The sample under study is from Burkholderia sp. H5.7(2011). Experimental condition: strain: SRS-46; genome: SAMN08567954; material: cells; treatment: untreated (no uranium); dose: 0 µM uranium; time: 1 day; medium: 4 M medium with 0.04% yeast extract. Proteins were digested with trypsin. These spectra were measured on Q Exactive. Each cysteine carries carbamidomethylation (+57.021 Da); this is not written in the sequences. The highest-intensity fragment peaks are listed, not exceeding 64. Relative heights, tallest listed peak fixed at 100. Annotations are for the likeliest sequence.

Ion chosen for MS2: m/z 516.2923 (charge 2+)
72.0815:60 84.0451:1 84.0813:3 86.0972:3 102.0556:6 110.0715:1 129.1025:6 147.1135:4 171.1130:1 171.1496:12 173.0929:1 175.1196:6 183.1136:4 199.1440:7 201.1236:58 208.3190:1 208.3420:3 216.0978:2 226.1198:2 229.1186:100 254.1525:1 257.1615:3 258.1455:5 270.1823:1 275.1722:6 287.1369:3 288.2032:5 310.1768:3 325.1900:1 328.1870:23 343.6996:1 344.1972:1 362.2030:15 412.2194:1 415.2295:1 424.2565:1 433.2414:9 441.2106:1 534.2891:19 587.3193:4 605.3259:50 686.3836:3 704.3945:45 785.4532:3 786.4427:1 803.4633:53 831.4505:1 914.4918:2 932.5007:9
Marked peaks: 175.1196 -> y1 +R | 288.2032 -> y2 +I | 704.3945 -> y6 | 803.4633 -> y7 +V | 229.1186 -> b2 +DL | 328.1870 -> b3 +V | 686.3836 -> y6-H2O | 343.6996 -> y6-H2O++ | 785.4532 -> y7-H2O | 786.4427 -> y7-NH3 | 310.1768 -> b3-H2O | 201.1236 -> a2 | 72.0815 -> imm(V) | 84.0451 -> imm(E-H2O) | 86.0972 -> imm(L/I) | 102.0556 -> imm(E)
Candidates: {"DLVLSSEIR": "very likely, 90%"}
Mods: none | Formula: C44H78N12O16 | Backbone bonds with an ion: 4 of 8 | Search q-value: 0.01 | Measured neutral mass: 1030.570 Da | Residues the ladder does not order: D1-L2, L4-E7